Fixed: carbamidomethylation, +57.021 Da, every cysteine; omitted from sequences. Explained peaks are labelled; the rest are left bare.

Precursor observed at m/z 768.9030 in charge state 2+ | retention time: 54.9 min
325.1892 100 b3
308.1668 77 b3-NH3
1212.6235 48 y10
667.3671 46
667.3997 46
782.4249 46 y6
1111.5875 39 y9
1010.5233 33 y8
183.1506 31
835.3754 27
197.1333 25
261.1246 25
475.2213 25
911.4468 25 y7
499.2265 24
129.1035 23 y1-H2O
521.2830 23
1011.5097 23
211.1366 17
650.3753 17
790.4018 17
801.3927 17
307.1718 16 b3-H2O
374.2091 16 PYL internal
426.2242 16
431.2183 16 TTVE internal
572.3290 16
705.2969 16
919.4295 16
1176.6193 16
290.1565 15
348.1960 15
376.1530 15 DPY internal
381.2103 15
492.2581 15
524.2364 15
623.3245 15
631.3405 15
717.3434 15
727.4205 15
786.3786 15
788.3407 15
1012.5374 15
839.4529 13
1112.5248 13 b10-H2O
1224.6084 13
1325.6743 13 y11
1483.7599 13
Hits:
* NPLTTVEDPYLFK, 0.90
PTMs: none; Theoretical neutral mass: 1535.7872 Da; Bond coverage: 6 of 12; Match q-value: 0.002; Measured neutral mass: 1535.791 Da

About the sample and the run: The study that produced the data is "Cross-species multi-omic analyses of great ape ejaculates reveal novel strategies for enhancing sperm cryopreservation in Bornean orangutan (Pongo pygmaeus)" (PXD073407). The study's record names Pan troglodytes and Pongo pygmaeus. Peptides were generated by digestion with trypsin. For these measurements the instrument was Orbitrap Fusion.